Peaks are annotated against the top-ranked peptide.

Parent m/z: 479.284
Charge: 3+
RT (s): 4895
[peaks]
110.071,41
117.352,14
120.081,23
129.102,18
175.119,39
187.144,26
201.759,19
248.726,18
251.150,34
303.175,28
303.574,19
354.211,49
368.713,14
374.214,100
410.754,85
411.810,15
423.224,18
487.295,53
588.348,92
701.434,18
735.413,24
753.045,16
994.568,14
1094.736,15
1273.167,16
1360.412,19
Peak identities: 110.071 imm(H), 175.119 y1, 251.150 b2, 303.175 y3, 374.214 y4, 487.295 y5, 588.348 y6, 701.434 y7, 735.413 b7
Top hit: HLKEGGLLTLAGAR (high)
PTMs: none | Elemental formula: C63H110N20O18 | Monoisotopic mass: 1434.8307 Da | Bond coverage: 7 of 13 | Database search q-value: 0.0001 | Organism: Bos taurus | Precursor neutral mass: 1434.830 Da | Order taken from the database: H1-L2, K3-L7, G12-A13

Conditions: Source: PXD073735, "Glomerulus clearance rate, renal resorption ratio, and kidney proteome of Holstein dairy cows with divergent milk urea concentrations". The sample was taken from Bos taurus. The protease used was trypsin. MS used: Q Exactive HF.